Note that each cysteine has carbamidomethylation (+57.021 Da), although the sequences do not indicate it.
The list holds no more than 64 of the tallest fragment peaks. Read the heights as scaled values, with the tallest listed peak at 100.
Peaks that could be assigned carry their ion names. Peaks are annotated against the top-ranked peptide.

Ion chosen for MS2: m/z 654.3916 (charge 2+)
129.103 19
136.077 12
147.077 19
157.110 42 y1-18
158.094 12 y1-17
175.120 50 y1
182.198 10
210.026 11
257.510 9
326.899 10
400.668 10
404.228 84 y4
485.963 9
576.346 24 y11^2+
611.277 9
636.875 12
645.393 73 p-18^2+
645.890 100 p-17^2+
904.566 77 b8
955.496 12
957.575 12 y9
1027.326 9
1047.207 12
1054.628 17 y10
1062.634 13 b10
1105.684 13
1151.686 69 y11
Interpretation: RPPVILLDSAAR (confidence 0.99)
Chemical formula: C58H102N18O16
Calculated monoisotopic mass: 1306.7721 Da
Share of listed intensity explained: 76%
Measured neutral mass: 1306.769 Da
Residues the ladder does not order: V4-D8, S9-A10

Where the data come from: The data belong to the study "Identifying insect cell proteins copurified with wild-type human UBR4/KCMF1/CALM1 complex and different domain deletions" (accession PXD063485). Sample species: Trichoplusia ni. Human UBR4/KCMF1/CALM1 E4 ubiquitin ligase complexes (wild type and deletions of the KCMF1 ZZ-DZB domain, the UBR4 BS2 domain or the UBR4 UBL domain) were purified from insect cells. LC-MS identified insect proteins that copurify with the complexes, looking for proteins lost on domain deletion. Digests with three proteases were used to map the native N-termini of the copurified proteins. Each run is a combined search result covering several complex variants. The sample: strain: High Five cells; material: purified recombinant human UBR4/KCMF1/CALM1 complex with copurified insect proteins; extract: HisTrap affinity and size-exclusion purification. Proteolytic enzyme: trypsin. Fragmentation by HCD; spectra measured on Orbitrap Exploris 480.